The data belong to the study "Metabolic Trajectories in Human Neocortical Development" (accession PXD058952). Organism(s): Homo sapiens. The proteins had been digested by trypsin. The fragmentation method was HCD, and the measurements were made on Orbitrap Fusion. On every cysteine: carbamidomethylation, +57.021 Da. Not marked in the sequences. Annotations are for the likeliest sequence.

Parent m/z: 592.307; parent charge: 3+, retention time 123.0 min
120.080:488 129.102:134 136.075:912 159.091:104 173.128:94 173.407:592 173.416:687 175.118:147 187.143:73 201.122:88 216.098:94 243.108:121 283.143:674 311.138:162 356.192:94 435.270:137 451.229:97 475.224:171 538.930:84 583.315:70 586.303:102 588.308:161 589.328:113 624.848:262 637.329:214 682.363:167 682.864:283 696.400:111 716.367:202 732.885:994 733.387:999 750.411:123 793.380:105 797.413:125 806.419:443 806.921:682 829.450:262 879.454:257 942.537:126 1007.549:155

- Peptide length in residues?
  Residue count: 15.

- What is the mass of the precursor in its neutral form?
  1773.899 Da [(m/z − 1.00728) × 3].

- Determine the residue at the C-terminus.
  That is arginine (R).

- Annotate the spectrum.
  y1 175.12
y3 435.27
y5 637.33
y6 750.41
y7 879.45
y8 1007.55
y10²⁺ 589.33
y11²⁺ 624.85
y12²⁺ 682.36
y13²⁺ 732.89
y14²⁺ 806.42
b2 311.14
y6-NH3 733.39
y14-H2O²⁺ 797.41
a2 283.14
p-H2O³⁺ 586.30
int(LS-CO) 173.13
int(LS) 201.12
Imm-F 120.08
Imm-Y 136.08
y14²⁺ isotope 806.92

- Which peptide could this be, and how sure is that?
  YFTDAGLKELSDFLR (0.99)
Further peaks fit a co-eluting peptide: NQILNLTTDNANILLQIDNAR, 4+, precursor 592.57. Ions: b2 243.11, b3 356.19, y4 475.22, b5 583.32, y5 588.31, b6 696.40, y6 716.37, y7 829.45, y8 942.54